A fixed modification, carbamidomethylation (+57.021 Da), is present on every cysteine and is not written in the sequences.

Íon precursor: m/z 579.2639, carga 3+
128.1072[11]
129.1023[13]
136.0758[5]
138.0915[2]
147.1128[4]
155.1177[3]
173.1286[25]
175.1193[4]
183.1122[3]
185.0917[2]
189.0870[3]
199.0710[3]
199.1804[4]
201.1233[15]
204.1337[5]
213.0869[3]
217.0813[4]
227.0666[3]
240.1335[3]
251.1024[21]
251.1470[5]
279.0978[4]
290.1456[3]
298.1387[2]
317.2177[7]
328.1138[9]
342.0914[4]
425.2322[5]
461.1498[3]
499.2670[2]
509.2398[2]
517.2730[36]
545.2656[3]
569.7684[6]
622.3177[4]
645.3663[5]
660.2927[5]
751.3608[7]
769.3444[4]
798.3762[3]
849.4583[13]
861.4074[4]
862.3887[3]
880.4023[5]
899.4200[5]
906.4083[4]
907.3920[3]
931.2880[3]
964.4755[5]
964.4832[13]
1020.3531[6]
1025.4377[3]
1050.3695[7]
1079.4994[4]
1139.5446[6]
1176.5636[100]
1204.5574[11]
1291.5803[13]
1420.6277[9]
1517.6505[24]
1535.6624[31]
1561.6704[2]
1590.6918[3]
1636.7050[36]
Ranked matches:
1. VTS[Formyl]EDPDDGFKPTSGR | 90%
Modifications: formylation on S3; Chemical formula: C72H110N20O30; Calculated monoisotopic mass: 1734.7697 Da; Error: +0.1 ppm; Cleavages seen: 11 of 15; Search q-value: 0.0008; Precursor neutral mass: 1734.770 Da; Order not shown by the fragments: G9-F10, P12-G15
Annotated peaks: a_2 at 173.1286, y_1 at 175.1193, b_2-H2O at 183.1122, int DP-CO at 185.0917, int TS at 189.0870, int TS[Formyl]-H2O at 199.0710, b_2 at 201.1233, int DP at 213.0869, int TS[Formyl] at 217.0813, b_3-H2O at 298.1387, int DPD at 328.1138, y_8^2 at 425.2322, int TS[Formyl]ED at 461.1498, y_5-H2O at 499.2670, y_5 at 517.2730, y_6 at 645.3663, y_8 at 849.4583, y_9 at 964.4832, y_10 at 1079.4994, y_11 at 1176.5636, y_12 at 1291.5803, y_13 at 1420.6277, y_14-H2O at 1517.6505, y_14 at 1535.6624, b_15 at 1561.6704, y_15 at 1636.7050

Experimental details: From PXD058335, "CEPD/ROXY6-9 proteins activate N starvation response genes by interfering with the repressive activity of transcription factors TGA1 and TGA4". Sample: Arabidopsis thaliana. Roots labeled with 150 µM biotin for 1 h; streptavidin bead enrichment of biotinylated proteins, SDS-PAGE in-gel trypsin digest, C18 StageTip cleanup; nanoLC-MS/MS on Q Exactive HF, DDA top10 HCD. Experimental condition: strain: Col-0; material: root; treatment: biotin 150 µM, 1 h; extract: streptavidin pull-down of biotinylated proteins. The digesting enzyme was trypsin. MS/MS acquired on Q Exactive HF. The peak lists were processed by MaxQuant, which moves fragments of known charge to their 1+ m/z.